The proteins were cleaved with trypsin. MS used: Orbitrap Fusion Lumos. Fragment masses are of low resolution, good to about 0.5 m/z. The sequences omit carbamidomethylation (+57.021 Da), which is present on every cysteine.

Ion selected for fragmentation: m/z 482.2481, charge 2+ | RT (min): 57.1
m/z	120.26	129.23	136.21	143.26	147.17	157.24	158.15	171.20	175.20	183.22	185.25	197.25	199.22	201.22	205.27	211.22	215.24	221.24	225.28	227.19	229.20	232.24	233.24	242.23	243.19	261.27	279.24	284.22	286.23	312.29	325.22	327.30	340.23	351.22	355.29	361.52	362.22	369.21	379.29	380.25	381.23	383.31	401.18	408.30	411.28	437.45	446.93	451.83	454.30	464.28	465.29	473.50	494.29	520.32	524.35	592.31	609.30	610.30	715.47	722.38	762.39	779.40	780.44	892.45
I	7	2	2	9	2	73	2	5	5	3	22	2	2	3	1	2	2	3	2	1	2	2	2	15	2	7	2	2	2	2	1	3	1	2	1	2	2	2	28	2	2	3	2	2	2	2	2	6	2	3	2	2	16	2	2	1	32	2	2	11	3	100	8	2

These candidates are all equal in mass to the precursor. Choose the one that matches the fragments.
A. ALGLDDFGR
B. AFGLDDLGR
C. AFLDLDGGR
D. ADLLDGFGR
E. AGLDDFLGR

The answer is A. Ion matches (b and y): 13 for A, 4 for B, 4 for C, 5 for D and 8 for E.

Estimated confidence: 99%
Fragment ions: Imm-F 120.26 | a2 157.24 | y1 175.20 | b2 185.25 | y2-NH3 215.24 | y2 232.24 | b3 242.23 | a4 327.30 | y3-NH3 362.22 | y3 379.29 | y3 isotope 380.25 | y8++ 446.93 | y4 494.29 | y5 609.30 | y5 isotope 610.30 | y6 722.38 | y7-NH3 762.39 | y7 779.40 | y7 isotope 780.44 | y8 892.45